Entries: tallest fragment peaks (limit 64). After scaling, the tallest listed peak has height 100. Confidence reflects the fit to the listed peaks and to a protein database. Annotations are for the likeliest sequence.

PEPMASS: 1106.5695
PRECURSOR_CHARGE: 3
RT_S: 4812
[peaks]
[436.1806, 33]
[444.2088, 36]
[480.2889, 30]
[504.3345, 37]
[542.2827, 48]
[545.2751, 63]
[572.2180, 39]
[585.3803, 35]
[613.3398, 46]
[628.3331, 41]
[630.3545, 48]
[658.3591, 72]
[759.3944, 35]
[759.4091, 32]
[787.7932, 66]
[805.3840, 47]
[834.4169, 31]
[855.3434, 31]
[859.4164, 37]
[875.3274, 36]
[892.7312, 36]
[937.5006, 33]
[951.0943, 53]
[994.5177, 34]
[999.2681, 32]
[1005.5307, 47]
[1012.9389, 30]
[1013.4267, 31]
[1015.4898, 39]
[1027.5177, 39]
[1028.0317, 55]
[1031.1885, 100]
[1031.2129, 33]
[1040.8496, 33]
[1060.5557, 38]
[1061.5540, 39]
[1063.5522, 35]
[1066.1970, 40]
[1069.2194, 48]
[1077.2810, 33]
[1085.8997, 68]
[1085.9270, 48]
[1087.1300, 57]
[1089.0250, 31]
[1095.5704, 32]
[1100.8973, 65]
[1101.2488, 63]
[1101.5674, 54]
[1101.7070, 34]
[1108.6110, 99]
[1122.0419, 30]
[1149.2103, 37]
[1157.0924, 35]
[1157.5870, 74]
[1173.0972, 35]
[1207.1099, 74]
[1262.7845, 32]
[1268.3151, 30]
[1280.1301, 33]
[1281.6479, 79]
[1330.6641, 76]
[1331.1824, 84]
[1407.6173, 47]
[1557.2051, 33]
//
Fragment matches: {"y(18)++": 1027.5177, "y(21)++": 1157.0924, "y(23)++": 1280.1301, "y(24)++": 1330.6641, "b(5)+": 545.2751, "b(6)+": 658.3591, "b(7)+": 759.4091, "b(9)+": 1005.5307, "prec-NH3+++": 1100.8973, "y(21)++ 13C": 1157.5870}
Assignment: ILGM(ox)NITFVTSAPTDEEGYALLKEFGLPFK (prob. 60%)

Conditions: The digesting enzyme was trypsin. Tandem mass spectra were obtained on timsTOF Pro.